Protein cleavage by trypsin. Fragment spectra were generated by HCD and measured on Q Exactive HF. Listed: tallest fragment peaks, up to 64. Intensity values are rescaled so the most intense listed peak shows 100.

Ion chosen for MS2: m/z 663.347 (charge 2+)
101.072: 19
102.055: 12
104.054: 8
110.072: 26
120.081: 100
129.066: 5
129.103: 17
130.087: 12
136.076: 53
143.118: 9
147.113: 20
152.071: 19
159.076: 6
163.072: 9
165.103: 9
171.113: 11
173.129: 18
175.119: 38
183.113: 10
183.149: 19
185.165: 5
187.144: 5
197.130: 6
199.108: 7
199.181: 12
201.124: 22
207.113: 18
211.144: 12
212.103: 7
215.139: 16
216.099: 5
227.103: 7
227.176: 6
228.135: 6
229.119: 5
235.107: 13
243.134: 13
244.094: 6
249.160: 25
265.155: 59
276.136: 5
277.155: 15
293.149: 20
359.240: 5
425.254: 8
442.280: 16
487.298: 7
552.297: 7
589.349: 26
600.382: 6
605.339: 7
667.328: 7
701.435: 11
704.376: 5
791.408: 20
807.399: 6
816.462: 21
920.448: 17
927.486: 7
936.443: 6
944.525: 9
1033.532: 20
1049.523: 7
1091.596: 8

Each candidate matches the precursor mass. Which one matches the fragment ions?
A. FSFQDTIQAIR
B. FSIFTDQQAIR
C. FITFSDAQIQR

The answer is A. Count of matched b and y ions: 9 for A, 5 for B and 1 for C.

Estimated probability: 99%
Annotated peaks:
101.072 immonium Q
120.081 immonium F
175.119 y1
207.113 a2
235.107 b2
359.240 y3
487.298 y4
600.382 y5
701.435 y6
816.462 y7
927.486 y8-NH3
944.525 y8
1091.596 y9